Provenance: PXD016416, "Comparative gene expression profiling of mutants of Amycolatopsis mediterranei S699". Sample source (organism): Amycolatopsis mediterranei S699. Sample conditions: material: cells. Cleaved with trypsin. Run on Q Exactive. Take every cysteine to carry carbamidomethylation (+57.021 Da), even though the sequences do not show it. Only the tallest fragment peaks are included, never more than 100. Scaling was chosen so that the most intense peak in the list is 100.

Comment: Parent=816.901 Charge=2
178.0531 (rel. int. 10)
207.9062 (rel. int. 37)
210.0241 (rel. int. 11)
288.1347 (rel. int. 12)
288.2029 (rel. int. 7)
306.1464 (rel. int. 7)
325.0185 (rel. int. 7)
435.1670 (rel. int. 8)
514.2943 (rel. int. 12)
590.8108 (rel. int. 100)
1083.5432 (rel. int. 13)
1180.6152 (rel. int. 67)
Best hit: AFSM(+15.99)PPEEITPELR (90%)
Mods: oxidation on M4; Intensity explained: 73%; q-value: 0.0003; Species: Amycolatopsis mediterranei; Measured neutral mass: 1631.787 Da; Order not shown by the fragments: A1-S3, P5-T10, P11-E12, L13-R14
Assigned peaks:
m/z 288.1347: b3-18
m/z 288.2029: y2
m/z 306.1464: b3
m/z 435.1670: b4-18
m/z 514.2943: y4
m/z 590.8108: y10^2
m/z 1180.6152: y10